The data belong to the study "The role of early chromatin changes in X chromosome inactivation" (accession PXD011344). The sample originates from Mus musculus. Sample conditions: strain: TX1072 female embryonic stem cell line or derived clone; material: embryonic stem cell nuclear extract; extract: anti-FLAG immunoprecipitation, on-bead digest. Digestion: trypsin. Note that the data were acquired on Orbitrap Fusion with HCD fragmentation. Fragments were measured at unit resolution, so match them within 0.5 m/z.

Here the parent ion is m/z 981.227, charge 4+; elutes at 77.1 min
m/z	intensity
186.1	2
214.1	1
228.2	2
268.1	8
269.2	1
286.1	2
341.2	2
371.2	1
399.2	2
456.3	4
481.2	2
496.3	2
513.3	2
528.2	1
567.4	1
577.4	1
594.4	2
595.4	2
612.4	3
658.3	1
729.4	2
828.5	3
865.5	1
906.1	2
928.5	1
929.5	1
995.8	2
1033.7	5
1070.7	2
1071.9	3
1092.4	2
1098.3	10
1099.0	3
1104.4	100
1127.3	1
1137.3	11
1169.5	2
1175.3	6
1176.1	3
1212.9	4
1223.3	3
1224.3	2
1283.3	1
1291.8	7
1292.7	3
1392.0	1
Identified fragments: 1137.3 [y32+++]; 1098.3 [y31-NH3+++ or y31-H2O+++]; 1291.8 [y24++]; 1175.3 [y33+++]; 456.3 [y4+]; 1212.9 [y34+++]; 1223.3 [y23++]; 612.4 [b6+]; 729.4 [y7+]; 595.4 [b6-NH3+]; 399.2 [b4+]; 513.3 [b5+]
Putative peptide: ATLLNVPDLSDSIHSANASERDDISEIQSLASDHSGR selected as M+1 (35%); else another sequence or form (65%)